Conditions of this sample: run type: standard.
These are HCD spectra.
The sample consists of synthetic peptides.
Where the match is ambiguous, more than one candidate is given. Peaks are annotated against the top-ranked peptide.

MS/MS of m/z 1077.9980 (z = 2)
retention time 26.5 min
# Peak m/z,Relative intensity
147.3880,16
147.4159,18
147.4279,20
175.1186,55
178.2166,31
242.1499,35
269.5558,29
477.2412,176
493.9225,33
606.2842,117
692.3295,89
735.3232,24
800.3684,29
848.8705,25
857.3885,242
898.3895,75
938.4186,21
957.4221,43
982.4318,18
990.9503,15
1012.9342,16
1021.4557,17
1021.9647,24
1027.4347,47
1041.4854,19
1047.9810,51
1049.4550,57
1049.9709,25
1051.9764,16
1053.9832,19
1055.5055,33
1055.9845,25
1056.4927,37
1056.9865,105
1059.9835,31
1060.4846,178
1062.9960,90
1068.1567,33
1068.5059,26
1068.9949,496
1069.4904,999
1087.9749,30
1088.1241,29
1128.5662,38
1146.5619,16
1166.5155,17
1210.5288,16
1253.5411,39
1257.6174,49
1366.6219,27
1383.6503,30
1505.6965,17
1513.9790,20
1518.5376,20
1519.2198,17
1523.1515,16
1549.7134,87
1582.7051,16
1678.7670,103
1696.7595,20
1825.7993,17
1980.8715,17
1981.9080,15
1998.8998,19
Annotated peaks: 175.1186 y1+ | 477.2412 y4+ | 606.2842 y5+ | 735.3232 y6+ | 898.3895 y7+ | 1027.4347 y8+ | 1383.6503 y11+ | 692.3295 y11++ | 800.3684 y13++ | 857.3885 y14++ | 957.4221 y16++ | 1021.4557 y17++ | 242.1499 b2+ | 1128.5662 b10+ | 1257.6174 b11+ | 1549.7134 b13+ | 1678.7670 b14+ | 1980.8715 b17+ | 990.9503 b17++ | 1166.5155 y9-NH3+ | 1253.5411 y10-NH3+ | 1366.6219 y11-NH3+ | 1582.7051 y13-NH3+ | 848.8705 y14-NH3++ | 1825.7993 y15-NH3+ | 1012.9342 y17-NH3++ | 938.4186 b16-H2O++ | 982.4318 b17-NH3++ | 1068.9949 parent-H2O++ | 1069.4904 parent-NH3++ | 1021.9647 y17++ isotope
Candidates:
#1 LQAENSELSREYEESQSR (99%)
PTMs: none | Molecular formula: C87H139N27O37 | Backbone bonds with an ion: 11 of 17 | Precursor neutral mass: 2153.981 Da | Stretches of unproven order: A3-E4, S6-E7, L8-R10, S15-S17